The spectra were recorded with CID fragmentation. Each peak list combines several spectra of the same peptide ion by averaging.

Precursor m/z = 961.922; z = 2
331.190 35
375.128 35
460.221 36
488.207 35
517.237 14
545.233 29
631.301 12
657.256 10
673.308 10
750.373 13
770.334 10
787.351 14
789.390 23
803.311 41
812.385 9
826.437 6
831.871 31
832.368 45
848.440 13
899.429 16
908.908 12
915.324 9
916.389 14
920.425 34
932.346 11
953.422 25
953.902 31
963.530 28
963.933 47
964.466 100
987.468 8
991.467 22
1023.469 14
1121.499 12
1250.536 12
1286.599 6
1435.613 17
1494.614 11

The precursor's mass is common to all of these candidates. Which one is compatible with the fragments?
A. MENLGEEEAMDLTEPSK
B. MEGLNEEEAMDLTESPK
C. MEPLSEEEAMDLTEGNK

Best fit: A

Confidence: firm, 99%
Fragment ions: y3 = 331.19; b3 = 375.13; a4 = 460.22; b4 = 488.21; a5 = 517.24; b5 = 545.23; b6-NH3 = 657.26; y7 = 789.39; b7 = 803.31; y15++ = 831.87; y15++ isotope = 832.37; b8-NH3 = 915.32; y8 = 920.43; b8 = 932.35; y9 = 991.47; y13 = 1435.61